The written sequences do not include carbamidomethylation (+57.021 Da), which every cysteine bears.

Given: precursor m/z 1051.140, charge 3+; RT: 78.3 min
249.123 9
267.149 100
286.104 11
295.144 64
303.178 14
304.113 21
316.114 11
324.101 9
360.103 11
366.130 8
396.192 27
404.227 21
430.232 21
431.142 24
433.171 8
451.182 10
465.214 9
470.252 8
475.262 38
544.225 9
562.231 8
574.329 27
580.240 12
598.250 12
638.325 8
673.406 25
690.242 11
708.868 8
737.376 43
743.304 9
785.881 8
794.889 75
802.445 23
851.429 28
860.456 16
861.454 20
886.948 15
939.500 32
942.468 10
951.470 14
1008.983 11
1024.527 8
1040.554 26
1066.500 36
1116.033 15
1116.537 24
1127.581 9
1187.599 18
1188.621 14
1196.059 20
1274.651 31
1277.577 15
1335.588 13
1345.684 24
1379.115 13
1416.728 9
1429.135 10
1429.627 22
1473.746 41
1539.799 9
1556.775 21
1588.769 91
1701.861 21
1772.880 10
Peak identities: 249.123 [int FT] | 267.149 [a2] | 286.104 [int TSD-H2O] | 295.144 [b2] | 303.178 [y3] | 304.113 [int TSD] | 316.114 [int DEA] | 324.101 [int YC] | 360.103 [int DDE] | 366.130 [int SDY] | 396.192 [b3] | 404.227 [y4] | 431.142 [int DDEA] | 451.182 [int FTSD] | 465.214 [b4-H2O] | 470.252 [y9++] | 475.262 [y5] | 574.329 [y6] | 580.240 [b5-H2O] | 598.250 [b5] | 673.406 [y7] | 708.868 [y14++] | 737.376 [y15++] | 743.304 [b6-H2O] | 785.881 [y16-H2O++] | 794.889 [y16++] | 802.445 [y8] | 851.429 [y17++] | 886.948 [y18++] | 939.500 [y9] | 942.468 [y19-H2O++] | 951.470 [y19++] | 1008.983 [y20++] | 1040.554 [y10] | 1066.500 [y21++] | 1116.033 [y22++] | 1116.537 [y22++ 13C] | 1196.059 [y23++] | 1274.651 [y12] | 1277.577 [y24++] | 1345.684 [y13] | 1416.728 [y14] | 1429.135 [y27++] | 1429.627 [y27++ 13C] | 1473.746 [y15] | 1588.769 [y16] | 1701.861 [y17] | 1772.880 [y18]
First choice: FFTSDYCVDDEAIDGAASFTHEVVATGAR (99%)
PTMs: only the fixed ones
Elemental formula: C137H199N35O49S
Monoisotopic mass: 3150.3877 Da
Intensity explained: 85%
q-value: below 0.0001
Precursor neutral mass: 3150.398 Da
Residues the ladder does not order: S4-D5, S18-F19, G27-R29

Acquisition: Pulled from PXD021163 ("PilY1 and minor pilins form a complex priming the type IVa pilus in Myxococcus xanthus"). Sample species: Myxococcus xanthus DK 1622. Experimental condition: strain: DK1622 derivative. Proteolysis: trypsin. Acquisition was done on Q Exactive.